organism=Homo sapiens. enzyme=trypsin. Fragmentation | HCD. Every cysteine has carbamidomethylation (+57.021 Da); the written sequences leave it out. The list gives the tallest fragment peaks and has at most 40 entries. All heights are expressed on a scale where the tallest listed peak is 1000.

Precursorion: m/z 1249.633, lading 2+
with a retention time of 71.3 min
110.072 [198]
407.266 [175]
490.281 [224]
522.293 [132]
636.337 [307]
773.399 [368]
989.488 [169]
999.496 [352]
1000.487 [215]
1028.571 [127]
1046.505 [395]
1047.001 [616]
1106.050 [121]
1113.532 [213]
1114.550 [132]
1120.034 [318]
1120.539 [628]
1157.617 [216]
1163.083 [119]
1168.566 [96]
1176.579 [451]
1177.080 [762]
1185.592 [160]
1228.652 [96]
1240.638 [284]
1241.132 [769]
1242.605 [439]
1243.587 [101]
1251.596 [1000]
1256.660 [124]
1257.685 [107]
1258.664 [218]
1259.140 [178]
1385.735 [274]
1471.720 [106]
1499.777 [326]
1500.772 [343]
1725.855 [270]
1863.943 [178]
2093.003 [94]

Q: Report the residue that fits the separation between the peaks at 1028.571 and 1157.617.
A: The spacing of 129.046 matches glutamate (E), whose residue mass is 129.043.

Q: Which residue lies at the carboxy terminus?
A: Lysine [K].

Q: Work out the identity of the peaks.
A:
y3+ +FLK 407.27
y4+ +D 522.29
y5+ +N 636.34
y8+ +PEH 999.50
y9+ +N 1113.53
b4+ 490.28
b6+ +PW 773.40
b9+ +GVV 1028.57
b10+ +E 1157.62
b11+ +V 1256.66
b12+ +E 1385.74
b13+ +N 1499.78
b15+ +PE 1725.86
b18++ +HND 1046.51
b19++ +F 1120.03
b20++ +L 1176.58
parent-H2O++ 1240.64
parent-NH3++ 1241.13
imm. H 110.07
b18++ 13C 1047.00
b19++ 13C 1120.54
b20++ 13C 1177.08
b13+ 13C 1500.77

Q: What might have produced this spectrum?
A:
#1 GRLYPWGVVEVENPEHNDFLK - near certain, 99%

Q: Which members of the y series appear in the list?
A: y3, y4, y5, y8 and y9.

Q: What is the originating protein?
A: Septin-2 (SEPTIN2, Q15019), residues 255 to 275.